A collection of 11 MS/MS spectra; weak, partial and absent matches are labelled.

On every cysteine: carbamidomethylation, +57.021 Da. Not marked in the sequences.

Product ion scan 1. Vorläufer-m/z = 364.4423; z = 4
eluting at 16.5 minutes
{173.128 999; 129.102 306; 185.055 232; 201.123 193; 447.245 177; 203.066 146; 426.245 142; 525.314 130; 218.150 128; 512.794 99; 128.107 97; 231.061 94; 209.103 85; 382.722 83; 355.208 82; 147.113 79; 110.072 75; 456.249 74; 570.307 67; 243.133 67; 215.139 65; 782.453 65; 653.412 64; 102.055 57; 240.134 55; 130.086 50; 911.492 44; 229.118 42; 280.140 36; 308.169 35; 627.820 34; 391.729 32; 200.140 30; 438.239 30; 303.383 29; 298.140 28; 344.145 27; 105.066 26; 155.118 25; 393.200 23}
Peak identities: 173.128 = a2 | 129.102 = y1-H2O | 201.123 = b2 | 447.245 = y8-H2O^2+ | 203.066 = DD-CO internal | 426.245 = y4 | 525.314 = y5 | 218.150 = y2 | 512.794 = y9^2+ | 231.061 = DD internal | 209.103 = AH internal | 382.722 = y7-H2O^2+ | 355.208 = y3 | 147.113 = y1 | 110.072 = imm(H) | 456.249 = y8^2+ | 570.307 = y10^2+ | 243.133 = LE internal | 215.139 = LE-CO internal | 782.453 = y7 | 653.412 = y6 | 102.055 = imm(E) | 130.086 = y1-NH3 | 911.492 = y8 | 229.118 = ID internal | 280.140 = AHA internal | 308.169 = VAH internal | 627.820 = y11^2+ | 391.729 = y7^2+ | 200.140 = y2-H2O | 298.140 = b3-H2O | 344.145 = IDD internal
Best candidate: SIDDLEEKVAHAK 99%
Formula: C62H103N17O23; Calculated mass: 1453.7413 Da; Bond coverage: 11 of 12

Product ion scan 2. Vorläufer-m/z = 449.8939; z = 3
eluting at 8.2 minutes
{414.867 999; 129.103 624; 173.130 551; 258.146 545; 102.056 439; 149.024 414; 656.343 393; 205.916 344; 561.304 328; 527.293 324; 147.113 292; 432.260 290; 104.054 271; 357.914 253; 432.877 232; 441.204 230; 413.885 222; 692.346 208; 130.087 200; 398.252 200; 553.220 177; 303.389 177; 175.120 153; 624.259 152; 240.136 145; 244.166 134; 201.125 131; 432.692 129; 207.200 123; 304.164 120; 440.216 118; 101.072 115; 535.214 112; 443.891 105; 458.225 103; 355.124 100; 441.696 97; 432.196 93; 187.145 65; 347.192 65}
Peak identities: 102.056 = imm(E) | 656.343 = b5 | 561.304 = y4 | 527.293 = b4 | 432.260 = y3 | 104.054 = imm(M) | 692.346 = y5 | 398.252 = b3 | 175.120 = y1 | 304.164 = y2 | 101.072 = imm(Q) | 443.891 = precursor-H2O^3+
Best candidate: RIQEEMEKER 99%
Formula: C54H94N18O20S; Calculated mass: 1346.6612 Da; Bond coverage: 7 of 9; Taxon: Homo sapiens

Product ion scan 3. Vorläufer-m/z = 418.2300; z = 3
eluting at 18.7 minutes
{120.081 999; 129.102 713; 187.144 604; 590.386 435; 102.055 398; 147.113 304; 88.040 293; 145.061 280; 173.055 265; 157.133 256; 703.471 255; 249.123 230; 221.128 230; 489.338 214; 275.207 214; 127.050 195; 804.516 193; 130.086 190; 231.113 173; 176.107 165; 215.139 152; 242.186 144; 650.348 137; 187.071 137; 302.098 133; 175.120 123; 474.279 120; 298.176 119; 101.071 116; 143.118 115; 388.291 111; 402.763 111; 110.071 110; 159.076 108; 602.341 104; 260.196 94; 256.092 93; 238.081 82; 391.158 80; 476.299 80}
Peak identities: 120.081 = imm(F) | 129.102 = y1-H2O | 187.144 = TL-CO internal | 590.386 = y5 | 102.055 = imm(E) | 147.113 = y1 | 88.040 = a1 | 145.061 = a2 | 173.055 = b2 | 703.471 = y6 | 249.123 = FT internal | 221.128 = FT-CO internal | 489.338 = y4 | 275.207 = y2 | 804.516 = y7 | 130.086 = y1-NH3 | 231.113 = FT-H2O internal | 215.139 = TL internal | 242.186 = LK internal | 187.071 = GE internal | 302.098 = b3 | 388.291 = y3 | 402.763 = y7^2+ | 159.076 = GE-CO internal | 476.299 = y8^2+
Best candidate: DGEFTLTTLKK 99%
Formula: C56H93N13O19; Calculated mass: 1251.6711 Da; Bond coverage: 9 of 10; Taxon: Homo sapiens

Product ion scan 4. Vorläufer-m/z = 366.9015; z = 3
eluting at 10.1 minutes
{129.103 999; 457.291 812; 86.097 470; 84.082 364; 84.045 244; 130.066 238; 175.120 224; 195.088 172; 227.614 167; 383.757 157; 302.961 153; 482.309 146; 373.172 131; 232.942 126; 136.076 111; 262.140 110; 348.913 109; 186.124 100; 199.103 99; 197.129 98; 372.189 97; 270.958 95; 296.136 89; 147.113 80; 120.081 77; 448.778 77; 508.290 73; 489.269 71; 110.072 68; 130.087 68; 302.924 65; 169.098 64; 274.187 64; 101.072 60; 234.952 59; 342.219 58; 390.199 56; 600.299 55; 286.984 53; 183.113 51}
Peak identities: 457.291 = y7^2+ | 86.097 = imm(L/I) | 84.082 = imm(K-NH3) | 175.120 = y1 | 383.757 = y6^2+ | 482.309 = y4 | 186.124 = b2 | 120.081 = imm(F) | 448.778 = y7-NH3^2+ | 169.098 = b2-NH3
Best candidate: GKFKRPPLR 99%
Formula: C51H87N17O10; Calculated mass: 1097.6822 Da; Bond coverage: 4 of 8

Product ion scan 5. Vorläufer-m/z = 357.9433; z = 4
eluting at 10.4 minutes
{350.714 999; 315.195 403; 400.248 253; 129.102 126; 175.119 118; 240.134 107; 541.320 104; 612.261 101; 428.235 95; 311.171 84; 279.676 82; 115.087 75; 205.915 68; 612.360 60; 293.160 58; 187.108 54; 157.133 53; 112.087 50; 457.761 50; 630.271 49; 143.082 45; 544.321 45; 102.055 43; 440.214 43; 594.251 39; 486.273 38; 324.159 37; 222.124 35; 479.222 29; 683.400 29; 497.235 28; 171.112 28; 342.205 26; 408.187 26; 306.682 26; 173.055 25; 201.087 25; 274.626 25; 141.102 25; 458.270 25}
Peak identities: 350.714 = y6^2+ | 315.195 = y5^2+ | 400.248 = y7^2+ | 175.119 = y1 | 240.134 = b2-H2O | 541.320 = y4-NH3 | 612.261 = b6-H2O | 428.235 = y3-NH3 | 311.171 = b3-H2O | 279.676 = y4^2+ | 115.087 = AA-CO internal | 612.360 = y5-NH3 | 112.087 = imm(R-NH3) | 457.761 = y8^2+ | 630.271 = b6 | 143.082 = AA internal | 102.055 = a1 | 440.214 = b4-H2O | 486.273 = y9^2+ | 683.400 = y6-NH3 | 497.235 = b5-H2O | 171.112 = VA internal | 306.682 = y5-NH3^2+ | 173.055 = GD internal | 201.087 = AE internal
Best candidate: EKAEGDVAALNRR 99%
Formula: C58H101N21O21; Calculated mass: 1427.7481 Da; Bond coverage: 7 of 12; Taxon: Homo sapiens

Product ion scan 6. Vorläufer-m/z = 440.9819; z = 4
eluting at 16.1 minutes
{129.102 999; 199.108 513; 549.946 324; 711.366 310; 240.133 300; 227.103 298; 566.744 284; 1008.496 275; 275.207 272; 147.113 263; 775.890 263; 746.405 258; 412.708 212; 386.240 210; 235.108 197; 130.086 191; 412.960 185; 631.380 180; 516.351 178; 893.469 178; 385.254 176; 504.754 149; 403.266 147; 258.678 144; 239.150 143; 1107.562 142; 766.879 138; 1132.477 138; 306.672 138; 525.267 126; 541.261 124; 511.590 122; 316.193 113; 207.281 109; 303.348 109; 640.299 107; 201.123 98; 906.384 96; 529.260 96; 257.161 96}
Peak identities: 129.102 = y1-H2O | 199.108 = PE-CO internal | 549.946 = y14^3+ | 711.366 = y12^2+ | 227.103 = PE internal | 1008.496 = y8 | 275.207 = y2 | 147.113 = y1 | 775.890 = y13^2+ | 746.405 = y6 | 412.708 = y14^4+ | 386.240 = y3-NH3 | 130.086 = y1-NH3 | 412.960 = y14^4+ 13C | 631.380 = y5 | 516.351 = y4 | 893.469 = y7 | 385.254 = y3-H2O | 504.754 = y8^2+ | 403.266 = y3 | 258.678 = y4^2+ | 1107.562 = y9 | 766.879 = y13-H2O^2+ | 541.261 = PEGEK internal | 316.193 = y5^2+ | 257.161 = QK internal
Best candidate: IPEGEKVDFDDIQKK 99%
Formula: C78H125N19O27; Calculated mass: 1759.8992 Da; Bond coverage: 12 of 14; Taxon: Homo sapiens

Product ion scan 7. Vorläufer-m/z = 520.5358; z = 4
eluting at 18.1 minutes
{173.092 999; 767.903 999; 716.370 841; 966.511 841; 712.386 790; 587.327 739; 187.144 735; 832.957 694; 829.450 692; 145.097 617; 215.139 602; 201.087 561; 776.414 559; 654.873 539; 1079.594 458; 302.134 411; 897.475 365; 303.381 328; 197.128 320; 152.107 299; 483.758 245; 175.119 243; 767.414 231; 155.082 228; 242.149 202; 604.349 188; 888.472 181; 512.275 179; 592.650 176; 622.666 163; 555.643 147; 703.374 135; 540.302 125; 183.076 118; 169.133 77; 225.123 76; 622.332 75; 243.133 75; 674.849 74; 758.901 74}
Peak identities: 173.092 = TA internal | 767.903 = y13-NH3^2+ | 716.370 = y6 | 966.511 = y8 | 712.386 = y12^2+ | 587.327 = y5 | 187.144 = a2 | 832.957 = y14^2+ | 829.450 = y7 | 145.097 = TA-CO internal | 215.139 = b2 | 201.087 = AE internal | 776.414 = y13^2+ | 654.873 = y11^2+ | 1079.594 = y9 | 302.134 = TAE internal | 897.475 = y15^2+ | 197.128 = b2-H2O | 483.758 = y8^2+ | 175.119 = y1 | 767.414 = y13-H2O^2+ | 155.082 = TA-H2O internal | 242.149 = LQ internal | 604.349 = y10^2+ | 888.472 = y15-H2O^2+ | 622.666 = y16^3+ 13C | 555.643 = y14^3+ | 703.374 = y12-H2O^2+ | 540.302 = y9^2+ | 183.076 = AE-H2O internal | 225.123 = EL-H2O internal | 622.332 = y16^3+ | 243.133 = EL internal
Best candidate: LTAELQDTKLHLEGQQVR 99%
Formula: C89H151N27O30; Calculated mass: 2078.1120 Da; Bond coverage: 13 of 17; Taxon: Homo sapiens

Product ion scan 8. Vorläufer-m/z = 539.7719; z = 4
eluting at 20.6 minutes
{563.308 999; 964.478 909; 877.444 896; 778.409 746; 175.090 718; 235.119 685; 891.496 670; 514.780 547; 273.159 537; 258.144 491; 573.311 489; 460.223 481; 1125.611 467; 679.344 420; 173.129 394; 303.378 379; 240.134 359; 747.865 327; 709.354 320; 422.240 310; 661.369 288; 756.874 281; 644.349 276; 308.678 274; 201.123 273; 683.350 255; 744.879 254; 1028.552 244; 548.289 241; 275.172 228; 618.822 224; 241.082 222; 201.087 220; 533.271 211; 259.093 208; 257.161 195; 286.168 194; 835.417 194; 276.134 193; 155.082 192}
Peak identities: 563.308 = y9^2+ | 778.409 = y6 | 175.090 = a2 | 235.119 = PH internal | 891.496 = y7 | 514.780 = y8^2+ | 258.144 = y2-NH3 | 573.311 = b5 | 460.223 = b4 | 1125.611 = y9 | 679.344 = y5 | 747.865 = y12-H2O^2+ | 422.240 = y3 | 756.874 = y12^2+ | 644.349 = b6 | 683.350 = y11-H2O^2+ | 1028.552 = y8 | 275.172 = y2 | 618.822 = y10-H2O^2+ | 241.082 = EE-H2O internal | 201.087 = AE internal | 533.271 = y4-NH3 | 259.093 = EE internal | 257.161 = y2-H2O | 276.134 = QF internal
Best candidate: AMKELAEEEPHLVEQFQK 99%
Formula: C95H150N24O31S; Calculated mass: 2155.0620 Da; Bond coverage: 10 of 17; Taxon: Homo sapiens

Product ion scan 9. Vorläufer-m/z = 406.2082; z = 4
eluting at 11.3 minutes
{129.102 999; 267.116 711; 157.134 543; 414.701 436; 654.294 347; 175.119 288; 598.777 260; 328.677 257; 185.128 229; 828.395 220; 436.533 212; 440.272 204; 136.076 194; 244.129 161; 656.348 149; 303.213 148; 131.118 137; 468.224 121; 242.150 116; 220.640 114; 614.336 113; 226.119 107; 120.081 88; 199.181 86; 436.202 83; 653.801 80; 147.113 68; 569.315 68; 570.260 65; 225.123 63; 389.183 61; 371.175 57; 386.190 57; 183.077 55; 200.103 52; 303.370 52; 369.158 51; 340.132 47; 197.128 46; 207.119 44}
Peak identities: 654.294 = y11-NH3^2+ | 175.119 = y1 | 598.777 = y9^2+ | 136.076 = imm(Y) | 199.181 = a2 | 653.801 = y11-H2O^2+ | 570.260 = y8^2+
Best candidate: LIAAGGYNREECLR 60%

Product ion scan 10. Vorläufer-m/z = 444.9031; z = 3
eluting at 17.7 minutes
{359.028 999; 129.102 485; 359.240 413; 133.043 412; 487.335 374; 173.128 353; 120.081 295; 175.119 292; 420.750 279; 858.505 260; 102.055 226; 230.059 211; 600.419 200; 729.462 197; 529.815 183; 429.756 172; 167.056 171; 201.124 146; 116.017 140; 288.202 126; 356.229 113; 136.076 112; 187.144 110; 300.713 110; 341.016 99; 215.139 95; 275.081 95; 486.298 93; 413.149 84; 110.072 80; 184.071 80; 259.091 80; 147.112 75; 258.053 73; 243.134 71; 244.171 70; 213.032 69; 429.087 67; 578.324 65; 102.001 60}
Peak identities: 359.240 = y3 | 133.043 = a1 | 487.335 = y4 | 173.128 = SL-CO internal | 175.119 = y1 | 420.750 = y7-H2O^2+ | 858.505 = y7 | 102.055 = imm(E) | 600.419 = y5 | 729.462 = y6 | 529.815 = y9^2+ | 429.756 = y7^2+ | 201.124 = SL internal | 288.202 = y2 | 356.229 = y6-H2O^2+ | 300.713 = y5^2+ | 215.139 = LE-CO internal | 275.081 = b2 | 486.298 = y8^2+ | 259.091 = EE internal | 258.053 = b2-NH3 | 243.134 = LE internal | 244.171 = y4^2+ | 578.324 = y10-NH3^2+
Best candidate: CNSLEEIKALR 99%
Formula: C55H97N17O19S; Calculated mass: 1331.6867 Da; Bond coverage: 9 of 10; Taxon: Homo sapiens

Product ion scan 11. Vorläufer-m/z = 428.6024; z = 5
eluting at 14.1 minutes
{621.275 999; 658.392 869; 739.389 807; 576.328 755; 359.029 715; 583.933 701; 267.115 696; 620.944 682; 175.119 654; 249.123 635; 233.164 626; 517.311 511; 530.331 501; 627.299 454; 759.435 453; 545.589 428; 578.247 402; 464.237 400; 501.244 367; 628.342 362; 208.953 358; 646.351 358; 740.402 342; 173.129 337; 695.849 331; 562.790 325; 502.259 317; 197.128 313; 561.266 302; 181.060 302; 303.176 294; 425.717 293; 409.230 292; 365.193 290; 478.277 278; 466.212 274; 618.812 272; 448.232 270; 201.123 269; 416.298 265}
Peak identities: 739.389 = y5 | 576.328 = y4 | 583.933 = y13^3+ | 233.164 = a2 | 545.589 = y12^3+ | 464.237 = y10^3+ | 695.849 = y10^2+ | 562.790 = y8^2+ | 425.717 = y6-NH3^2+ | 618.812 = y9-NH3^2+ | 416.298 = y3
Best candidate: LFEDDEHEKEQYCIRK 90%
Formula: C92H139N25O32S; Calculated mass: 2137.9739 Da; Bond coverage: 7 of 15; Taxon: Homo sapiens

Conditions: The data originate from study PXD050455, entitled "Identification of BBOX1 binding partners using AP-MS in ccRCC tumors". The sample originates from Homo sapiens. Conditions of this sample: material: cell-derived xenograft tumor; extract: HA-agarose immunoprecipitate, tryptic digest. Digestion: trypsin. Data were collected with HCD fragmentation on Q Exactive HF.